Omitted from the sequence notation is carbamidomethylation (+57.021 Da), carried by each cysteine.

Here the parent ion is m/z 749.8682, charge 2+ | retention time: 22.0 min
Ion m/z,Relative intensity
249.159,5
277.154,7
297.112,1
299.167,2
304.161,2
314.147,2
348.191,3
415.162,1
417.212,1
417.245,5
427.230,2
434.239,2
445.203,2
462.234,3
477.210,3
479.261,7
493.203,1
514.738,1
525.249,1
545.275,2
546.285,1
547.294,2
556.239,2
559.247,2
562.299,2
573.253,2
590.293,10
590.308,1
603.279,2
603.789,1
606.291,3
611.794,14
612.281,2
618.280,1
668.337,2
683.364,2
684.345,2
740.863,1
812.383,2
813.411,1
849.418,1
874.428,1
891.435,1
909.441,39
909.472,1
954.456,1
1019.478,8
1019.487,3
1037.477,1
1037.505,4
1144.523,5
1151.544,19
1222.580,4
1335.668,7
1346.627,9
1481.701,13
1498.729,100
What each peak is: 249.16 a2+; 277.15 b2+; 304.16 y2+; 314.15 int(ANQ); 348.19 b3+; 417.25 y3+; 427.23 int(LANQ); 434.24 a4+; 462.23 b4+; 493.20 int(PEHE); 546.29 y4+; 562.30 a5+; 590.29 b5+; 603.28 y10-NH3++; 606.29 int(PEHEL); 611.79 y10++; 668.34 y11++; 740.86 parent-H2O++; 812.38 y6+; 891.44 y7-H2O+; 909.44 y7+; 1019.49 y8-H2O+; 1037.51 y8+; 1151.54 y9+; 1222.58 y10+; 1335.67 y11+; 1498.73 parent+
Plausible peptides:
  YLANQPEHELER - firm, 99%
PTMs: none
Elemental formula: C65H99N19O22
Theoretical neutral mass: 1497.7212 Da
Mass error: +0.4 ppm
Explained intensity: 76%
Cleavages seen: 9 of 11
Source protein: Very-long-chain acyl-CoA synthetase (CCNA_02384, A0A0H3CAI6)

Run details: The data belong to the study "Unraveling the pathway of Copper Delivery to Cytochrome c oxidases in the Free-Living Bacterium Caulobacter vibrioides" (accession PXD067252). The origin of the sample is Caulobacter vibrioides NA1000. Recorded for this sample: strain: NA1000; material: whole cells. The protease used was trypsin. These spectra were measured on timsTOF Pro.